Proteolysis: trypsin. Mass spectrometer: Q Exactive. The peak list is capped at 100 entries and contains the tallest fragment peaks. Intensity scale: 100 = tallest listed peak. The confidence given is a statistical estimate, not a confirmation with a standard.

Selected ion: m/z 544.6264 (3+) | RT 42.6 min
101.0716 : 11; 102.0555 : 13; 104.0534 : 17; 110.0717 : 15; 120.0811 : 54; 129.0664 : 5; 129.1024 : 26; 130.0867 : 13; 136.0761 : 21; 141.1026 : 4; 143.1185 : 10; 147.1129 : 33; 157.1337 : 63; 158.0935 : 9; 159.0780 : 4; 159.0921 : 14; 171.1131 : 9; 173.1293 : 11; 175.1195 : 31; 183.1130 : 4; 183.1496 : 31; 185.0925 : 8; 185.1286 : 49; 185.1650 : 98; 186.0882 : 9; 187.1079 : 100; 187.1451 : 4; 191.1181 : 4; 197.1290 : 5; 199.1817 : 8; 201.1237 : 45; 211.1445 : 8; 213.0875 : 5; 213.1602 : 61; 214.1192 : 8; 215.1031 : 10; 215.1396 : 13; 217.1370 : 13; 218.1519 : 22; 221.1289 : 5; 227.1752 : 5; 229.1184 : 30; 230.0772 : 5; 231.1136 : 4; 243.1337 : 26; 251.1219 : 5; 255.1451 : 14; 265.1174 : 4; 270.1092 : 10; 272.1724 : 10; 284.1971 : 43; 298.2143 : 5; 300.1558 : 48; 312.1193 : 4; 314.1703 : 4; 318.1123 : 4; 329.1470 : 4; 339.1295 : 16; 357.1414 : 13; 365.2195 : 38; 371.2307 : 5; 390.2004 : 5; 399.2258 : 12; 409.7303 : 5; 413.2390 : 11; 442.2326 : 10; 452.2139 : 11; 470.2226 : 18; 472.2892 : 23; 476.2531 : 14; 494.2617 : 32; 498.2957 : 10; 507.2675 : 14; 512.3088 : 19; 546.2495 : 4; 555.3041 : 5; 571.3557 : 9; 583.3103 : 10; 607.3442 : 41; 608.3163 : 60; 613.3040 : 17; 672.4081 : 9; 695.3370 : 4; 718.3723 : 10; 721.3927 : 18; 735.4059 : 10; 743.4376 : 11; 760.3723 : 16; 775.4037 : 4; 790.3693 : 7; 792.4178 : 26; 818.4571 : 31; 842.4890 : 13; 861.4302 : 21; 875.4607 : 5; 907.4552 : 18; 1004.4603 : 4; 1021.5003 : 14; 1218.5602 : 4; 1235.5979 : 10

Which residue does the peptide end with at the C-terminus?
Lysine (K)

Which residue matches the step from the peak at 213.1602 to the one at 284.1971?
The difference is 71.0369, which corresponds to alanine (A), residue mass 71.0371.

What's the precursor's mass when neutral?
Subtract 1.00728 from the m/z and multiply the result by 3: 1630.857 Da.

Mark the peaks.
147.1129 [y1 +K], 218.1519 [y2 +A], 365.2195 [y3 +F], 183.1130 [y3++], 494.2617 [y4 +E], 607.3442 [y5 +L], 735.4059 [y6 +Q], 907.4552 [y8 +DG], 1021.5003 [y9 +N], 1235.5979 [y11 +DV], 213.1602 [b2 +VI], 284.1971 [b3 +A], 512.3088 [b5 +ID], 129.1024 [y1-H2O], 130.0867 [y1-NH3], 201.1237 [y2-NH3], 476.2531 [y4-H2O], 718.3723 [y6-NH3], 775.4037 [y7-NH3], 1004.4603 [y9-NH3], 1218.5602 [y11-NH3], 185.1650 [a2], 298.2143 [internal IAI], 300.1558 [internal AID], 329.1470 [internal DVN], 390.2004 [internal LEF], 399.2258 [internal AIDV], 413.2390 [internal IAID], 442.2326 [internal IDVN], 101.0716 [immonium Q], 102.0555 [immonium E], 120.0811 [immonium F]

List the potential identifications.
VIAIDVNDGQLEFAK
Confidence: 99%

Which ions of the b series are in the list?
b2, b3 and b5.